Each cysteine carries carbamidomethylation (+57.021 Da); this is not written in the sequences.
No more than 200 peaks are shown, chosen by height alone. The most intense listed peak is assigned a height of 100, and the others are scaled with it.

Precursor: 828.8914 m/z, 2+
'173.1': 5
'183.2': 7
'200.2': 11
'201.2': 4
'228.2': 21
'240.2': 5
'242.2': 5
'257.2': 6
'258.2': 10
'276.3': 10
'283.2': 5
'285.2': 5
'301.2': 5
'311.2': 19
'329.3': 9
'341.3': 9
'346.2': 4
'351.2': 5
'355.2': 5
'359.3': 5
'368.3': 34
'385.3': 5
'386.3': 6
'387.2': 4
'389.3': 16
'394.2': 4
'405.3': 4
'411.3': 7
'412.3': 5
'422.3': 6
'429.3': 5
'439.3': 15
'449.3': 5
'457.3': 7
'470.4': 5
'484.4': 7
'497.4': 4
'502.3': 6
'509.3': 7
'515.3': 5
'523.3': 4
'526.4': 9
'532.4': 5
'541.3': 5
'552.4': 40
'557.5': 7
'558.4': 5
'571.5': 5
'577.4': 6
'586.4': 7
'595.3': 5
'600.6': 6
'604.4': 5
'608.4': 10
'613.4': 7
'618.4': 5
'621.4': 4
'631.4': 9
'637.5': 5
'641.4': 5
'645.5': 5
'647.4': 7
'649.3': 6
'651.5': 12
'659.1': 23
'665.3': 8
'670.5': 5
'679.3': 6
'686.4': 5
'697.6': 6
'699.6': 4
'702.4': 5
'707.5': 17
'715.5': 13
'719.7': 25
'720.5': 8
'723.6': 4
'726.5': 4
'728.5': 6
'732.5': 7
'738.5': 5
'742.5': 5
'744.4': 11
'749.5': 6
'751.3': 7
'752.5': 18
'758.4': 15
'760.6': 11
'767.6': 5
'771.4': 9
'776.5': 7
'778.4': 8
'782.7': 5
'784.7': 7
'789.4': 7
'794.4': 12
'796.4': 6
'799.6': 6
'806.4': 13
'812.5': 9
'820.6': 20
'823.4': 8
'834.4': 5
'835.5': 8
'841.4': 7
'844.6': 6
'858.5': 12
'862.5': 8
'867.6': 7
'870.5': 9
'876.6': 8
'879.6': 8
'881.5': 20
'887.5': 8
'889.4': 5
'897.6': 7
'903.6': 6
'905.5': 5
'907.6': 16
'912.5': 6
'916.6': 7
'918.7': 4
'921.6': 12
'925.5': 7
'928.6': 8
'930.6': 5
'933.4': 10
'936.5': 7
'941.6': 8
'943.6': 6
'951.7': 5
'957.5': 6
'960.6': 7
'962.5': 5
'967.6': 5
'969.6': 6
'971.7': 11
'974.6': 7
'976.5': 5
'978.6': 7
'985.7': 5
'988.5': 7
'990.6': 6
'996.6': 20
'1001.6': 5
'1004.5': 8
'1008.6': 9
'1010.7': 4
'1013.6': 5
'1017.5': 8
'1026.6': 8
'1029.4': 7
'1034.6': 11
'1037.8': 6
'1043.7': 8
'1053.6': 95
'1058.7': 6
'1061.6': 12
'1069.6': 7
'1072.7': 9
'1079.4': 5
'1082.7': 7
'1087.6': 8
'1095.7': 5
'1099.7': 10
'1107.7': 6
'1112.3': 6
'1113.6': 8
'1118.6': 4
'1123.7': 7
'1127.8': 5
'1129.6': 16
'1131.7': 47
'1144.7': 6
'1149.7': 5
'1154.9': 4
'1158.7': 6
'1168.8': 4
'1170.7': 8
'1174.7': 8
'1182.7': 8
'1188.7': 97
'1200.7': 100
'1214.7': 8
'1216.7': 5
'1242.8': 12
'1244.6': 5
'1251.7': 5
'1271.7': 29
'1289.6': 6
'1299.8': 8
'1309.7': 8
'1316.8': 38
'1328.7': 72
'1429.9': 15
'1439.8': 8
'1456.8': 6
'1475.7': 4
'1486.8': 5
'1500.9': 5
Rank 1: EAQGAFGDETVYLEK, 99%
Mods: none; Elemental formula: C73H109N17O27; Matched intensity: 31%; Cleavages seen: 12 of 14; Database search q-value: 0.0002; Precursor neutral mass: 1655.768 Da
Explained peaks: 173.1 a2, 183.2 b2-H2O, 258.2 y2-H2O, 276.3 y2, 301.2 a3, 311.2 b3-H2O, 329.3 b3, 368.3 b4-H2O, 386.3 b4, 389.3 y3, 429.3 a5, 439.3 b5-H2O, 457.3 b5, 552.4 y4, 604.4 b6, 651.5 y5, 752.5 y6, 758.4 b8-H2O, 776.5 b8, 881.5 y7, 887.5 b9-H2O, 988.5 b10-H2O, 996.6 y8, 1053.6 y9, 1087.6 b11-H2O, 1182.7 y10-H2O, 1200.7 y10, 1271.7 y11, 1328.7 y12, 1439.8 y13-NH3, 1456.8 y13

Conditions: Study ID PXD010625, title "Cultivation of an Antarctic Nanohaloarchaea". Recorded for this sample: run type: fraction series; organism: Candidatus Nanohaloarchaeum antarcticus with Halorubrum lacusprofundi (enrichment co-culture); material: cells (whole cell protein extract); extract: SDS-PAGE gel slice, in-gel trypsin digest; fraction: gel slice 52-95 kDa. The proteins underwent trypsin digestion. Spectra were acquired on Orbitrap Fusion Lumos. Fragments were measured at unit resolution, so match them within 0.5 m/z.